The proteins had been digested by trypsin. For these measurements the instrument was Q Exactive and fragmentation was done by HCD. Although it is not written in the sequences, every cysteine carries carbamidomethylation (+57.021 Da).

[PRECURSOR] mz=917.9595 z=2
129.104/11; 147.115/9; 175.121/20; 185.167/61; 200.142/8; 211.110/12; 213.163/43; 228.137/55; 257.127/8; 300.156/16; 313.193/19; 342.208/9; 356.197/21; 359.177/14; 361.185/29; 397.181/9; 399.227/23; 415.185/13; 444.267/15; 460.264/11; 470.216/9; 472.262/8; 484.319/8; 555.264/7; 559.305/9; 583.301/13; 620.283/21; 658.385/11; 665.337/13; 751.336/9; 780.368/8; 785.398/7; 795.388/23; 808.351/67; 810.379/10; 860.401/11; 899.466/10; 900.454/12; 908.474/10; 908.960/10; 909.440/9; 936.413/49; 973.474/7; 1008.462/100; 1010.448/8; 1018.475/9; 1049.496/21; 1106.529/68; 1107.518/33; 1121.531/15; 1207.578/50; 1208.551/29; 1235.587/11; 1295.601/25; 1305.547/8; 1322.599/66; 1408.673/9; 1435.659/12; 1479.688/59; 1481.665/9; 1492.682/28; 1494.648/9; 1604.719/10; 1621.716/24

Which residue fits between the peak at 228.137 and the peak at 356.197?
The spacing of 128.060 matches glutamine (Q), whose residue mass is 128.059.

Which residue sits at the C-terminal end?
Residue: lysine (K).

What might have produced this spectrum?
* VQQPFNLPMDSCVATK	98%

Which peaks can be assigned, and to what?
- y1, 147.115
- y6, 665.337
- y7, 780.368
- y9, 1008.462
- y11, 1235.587
- b2, 228.137
- b3, 356.197
- y1-18, 129.104
- y14-18^2, 795.388
- b2-17, 211.110
- b5-17, 583.301
- a2, 200.142
- prec-18^2, 908.960
- prec-17^2, 909.440
- internal PFN, 359.177
- internal PFNL, 472.262
Further peaks fit a co-eluting peptide: VIEGLDTGLQGMCVGER, 2+, precursor 917.46. Ions: y1 175.121, b2 213.163, b3 342.208, y3 361.185, b4 399.227, y6 751.336, y7 808.351, y8 936.413, y9 1049.496, y11 1207.578, y12 1322.599